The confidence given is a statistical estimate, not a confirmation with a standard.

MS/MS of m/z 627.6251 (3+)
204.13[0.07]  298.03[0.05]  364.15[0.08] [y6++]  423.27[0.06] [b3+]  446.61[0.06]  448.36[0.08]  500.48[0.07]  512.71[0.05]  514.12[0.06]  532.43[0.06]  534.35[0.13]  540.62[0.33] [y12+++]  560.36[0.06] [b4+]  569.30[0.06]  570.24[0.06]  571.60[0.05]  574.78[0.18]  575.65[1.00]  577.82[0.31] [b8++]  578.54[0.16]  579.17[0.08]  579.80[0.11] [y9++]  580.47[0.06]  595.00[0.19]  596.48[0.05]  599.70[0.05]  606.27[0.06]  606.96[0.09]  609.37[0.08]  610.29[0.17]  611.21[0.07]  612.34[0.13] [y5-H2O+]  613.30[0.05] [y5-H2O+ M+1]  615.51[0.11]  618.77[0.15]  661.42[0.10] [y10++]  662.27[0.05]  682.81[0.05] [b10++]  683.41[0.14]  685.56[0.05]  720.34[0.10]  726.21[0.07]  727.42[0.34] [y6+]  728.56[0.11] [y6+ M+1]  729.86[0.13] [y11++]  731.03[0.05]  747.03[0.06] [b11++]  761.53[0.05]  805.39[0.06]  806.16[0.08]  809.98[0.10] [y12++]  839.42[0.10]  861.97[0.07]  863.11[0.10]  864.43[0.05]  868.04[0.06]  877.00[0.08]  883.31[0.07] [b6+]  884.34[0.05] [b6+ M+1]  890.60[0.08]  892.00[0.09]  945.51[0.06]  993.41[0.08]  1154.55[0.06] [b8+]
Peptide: FDC[Carbamidomethyl]HYC[Carbamidomethyl]RDPLQGK[Carbamidomethyl]K
Match confidence: uncertain, 50%
Alternatives: FDC[Carbamidomethyl]HYC[Carbamidomethyl]RDPLQGKK[Carbamidomethyl] (outside chance, 25%)
These differ only in where the modification sits.
Precursor neutral mass: 1879.853 Da

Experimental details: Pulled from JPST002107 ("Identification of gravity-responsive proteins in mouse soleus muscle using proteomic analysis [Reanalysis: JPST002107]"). The biological source of the sample is Mus musculus. Experimental condition: strain: C57BL/6J; material: soleus muscle; treatment: spaceflight. Peptides were produced with trypsin as the protease. Acquisition instrument: LTQ Orbitrap Elite. Fragment masses are of low resolution, good to about 0.5 m/z.